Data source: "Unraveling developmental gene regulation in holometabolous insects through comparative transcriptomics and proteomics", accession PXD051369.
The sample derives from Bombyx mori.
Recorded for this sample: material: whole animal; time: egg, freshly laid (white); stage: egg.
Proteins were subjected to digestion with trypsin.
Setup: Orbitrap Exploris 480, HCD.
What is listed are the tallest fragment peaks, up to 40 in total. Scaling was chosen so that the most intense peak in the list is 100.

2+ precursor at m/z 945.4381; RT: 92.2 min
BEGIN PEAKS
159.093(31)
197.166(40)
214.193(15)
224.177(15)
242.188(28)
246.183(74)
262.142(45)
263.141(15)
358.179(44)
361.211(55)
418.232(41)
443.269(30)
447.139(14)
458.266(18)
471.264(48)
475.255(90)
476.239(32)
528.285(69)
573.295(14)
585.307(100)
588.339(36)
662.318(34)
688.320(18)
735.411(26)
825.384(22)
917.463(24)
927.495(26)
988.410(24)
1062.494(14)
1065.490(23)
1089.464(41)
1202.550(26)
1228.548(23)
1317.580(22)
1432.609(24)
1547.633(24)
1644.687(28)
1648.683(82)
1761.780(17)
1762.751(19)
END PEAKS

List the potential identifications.
KITDDDLTM(+31.99)YWDDVK (90%)

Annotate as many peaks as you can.
y2 at 246.18, y3 at 361.21, y4 at 476.24, y5 at 662.32, y6 at 825.38, y7 at 988.41, y8 at 1089.46, y9 at 1202.55, y10 at 1317.58, y11 at 1432.61, y12 at 1547.63, y13 at 1648.68, y14 at 1761.78, b2 at 242.19, b4 at 458.27, b5 at 573.30, b6 at 688.32, b9 at 1065.49, b10 at 1228.55, b13 at 1644.69, b2-H2O at 224.18, a2 at 214.19, internal TDDD at 447.14, W immonium at 159.09

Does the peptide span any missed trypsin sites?
It contains 1, located after K1.